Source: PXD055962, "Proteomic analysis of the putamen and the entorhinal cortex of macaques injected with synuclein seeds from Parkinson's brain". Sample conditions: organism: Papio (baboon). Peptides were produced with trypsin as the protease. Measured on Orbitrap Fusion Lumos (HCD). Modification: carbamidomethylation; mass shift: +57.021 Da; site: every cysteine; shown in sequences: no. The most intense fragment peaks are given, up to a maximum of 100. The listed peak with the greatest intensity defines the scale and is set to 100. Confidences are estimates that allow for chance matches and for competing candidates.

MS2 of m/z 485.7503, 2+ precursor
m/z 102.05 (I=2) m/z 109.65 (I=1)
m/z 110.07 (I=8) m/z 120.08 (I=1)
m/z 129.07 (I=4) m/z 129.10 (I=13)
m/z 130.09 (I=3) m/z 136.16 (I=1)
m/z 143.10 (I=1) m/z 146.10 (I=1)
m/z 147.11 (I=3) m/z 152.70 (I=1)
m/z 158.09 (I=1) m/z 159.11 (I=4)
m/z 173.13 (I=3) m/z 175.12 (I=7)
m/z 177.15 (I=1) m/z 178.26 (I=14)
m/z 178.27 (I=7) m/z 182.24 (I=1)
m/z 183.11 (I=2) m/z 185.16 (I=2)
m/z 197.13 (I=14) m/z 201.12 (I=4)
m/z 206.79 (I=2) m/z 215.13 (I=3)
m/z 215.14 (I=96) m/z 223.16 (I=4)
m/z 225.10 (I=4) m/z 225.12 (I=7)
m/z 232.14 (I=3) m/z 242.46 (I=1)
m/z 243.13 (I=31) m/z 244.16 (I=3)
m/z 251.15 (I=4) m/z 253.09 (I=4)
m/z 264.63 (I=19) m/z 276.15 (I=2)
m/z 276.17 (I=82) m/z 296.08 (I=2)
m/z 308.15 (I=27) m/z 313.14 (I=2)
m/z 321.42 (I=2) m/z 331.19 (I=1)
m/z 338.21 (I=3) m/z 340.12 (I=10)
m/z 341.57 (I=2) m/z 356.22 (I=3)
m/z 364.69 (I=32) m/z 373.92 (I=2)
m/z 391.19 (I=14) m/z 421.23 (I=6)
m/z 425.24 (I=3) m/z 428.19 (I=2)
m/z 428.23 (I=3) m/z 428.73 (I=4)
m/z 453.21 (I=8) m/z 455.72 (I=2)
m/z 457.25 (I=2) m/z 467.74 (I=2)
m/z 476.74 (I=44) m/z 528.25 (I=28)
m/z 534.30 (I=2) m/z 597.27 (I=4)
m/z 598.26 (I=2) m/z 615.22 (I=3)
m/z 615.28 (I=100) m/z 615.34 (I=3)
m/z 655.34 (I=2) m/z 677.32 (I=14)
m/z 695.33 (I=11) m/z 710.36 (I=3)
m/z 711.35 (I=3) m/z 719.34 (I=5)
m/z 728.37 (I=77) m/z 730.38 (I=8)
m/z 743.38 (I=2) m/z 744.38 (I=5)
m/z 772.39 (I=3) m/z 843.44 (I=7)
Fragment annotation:
m/z 175.12: y(1) +R
m/z 276.17: y(2) +T
m/z 391.19: y(3) +D
m/z 528.25: y(4) +H
m/z 264.63: y(4)²⁺
m/z 615.28: y(5) +S
m/z 308.15: y(5)²⁺
m/z 728.37: y(6) +I
m/z 364.69: y(6)²⁺
m/z 421.23: y(7)²⁺ +I
m/z 243.13: b(2) +EI
m/z 356.22: b(3) +I
m/z 695.33: b(6) +SHD
m/z 158.09: y(1)-NH3
m/z 597.27: y(5)-H2O
m/z 598.26: y(5)-NH3
m/z 710.36: y(6)-H2O
m/z 711.35: y(6)-NH3
m/z 225.12: b(2)-H2O
m/z 338.21: b(3)-H2O
m/z 425.24: b(4)-H2O
m/z 677.32: b(6)-H2O
m/z 102.05: a(1)
m/z 215.14: a(2)
m/z 476.74: precursor-H2O²⁺
m/z 173.13: int. IS-CO
m/z 183.11: int. IS-H2O
m/z 201.12: int. IS
m/z 225.10: int. SH
m/z 253.09: int. HD
m/z 340.12: int. SHD
m/z 453.21: int. ISHD
m/z 110.07: Imm-H
First choice: EIISHDTR (99%)
Modified residues: none
Precursor mass error: -2.0 ppm
Share of listed intensity explained: 80%
Bonds covered: 7 of 7
Source protein: NADH-cytochrome b5 reductase 3 (CYB5R3, A0A8I5N1G7)
Residues whose order the peaks leave open: none